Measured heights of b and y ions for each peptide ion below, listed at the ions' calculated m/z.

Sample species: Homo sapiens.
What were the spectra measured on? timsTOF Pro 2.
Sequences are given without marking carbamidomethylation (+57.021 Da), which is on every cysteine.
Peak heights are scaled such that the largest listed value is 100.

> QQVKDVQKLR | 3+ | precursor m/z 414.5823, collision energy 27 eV
175.1190 66 y1
288.2030 54 y2
300.1610 11 b5^2
356.1928 62 b3
379.7296 32 y6^2
416.2980 63 y3
443.7771 50 y7^2
484.2878 24 b4
493.3113 96 y8^2
534.3140 76 b9^2
544.3566 100 y4
599.3148 37 b5
643.4250 67 y5
758.4519 22 y6
886.5469 46 y7

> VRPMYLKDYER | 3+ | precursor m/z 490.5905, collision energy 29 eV
256.1768 29 b2
304.1616 13 y2
353.2296 26 b3
355.6770 16 y5^2
412.2191 12 y6^2
467.2249 64 y3
484.2701 59 b4
582.2518 100 y4
607.7974 27 y9^2
647.3334 23 b5
648.3263 12 b10^2
710.3468 40 y5
760.4174 20 b6
823.4308 13 y6
986.4942 5 y7

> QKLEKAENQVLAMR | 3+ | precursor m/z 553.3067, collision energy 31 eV
306.1594 14 y2
370.2449 12 b3
377.1966 54 y3
471.2562 39 b8^2
490.2806 55 y4
499.2875 27 b4
580.3162 100 y10^2
589.3490 49 y5
717.4076 30 y6
765.4271 54 y13^2
831.4506 12 y7
960.4931 37 y8
1031.5303 35 y9
1069.5636 24 b9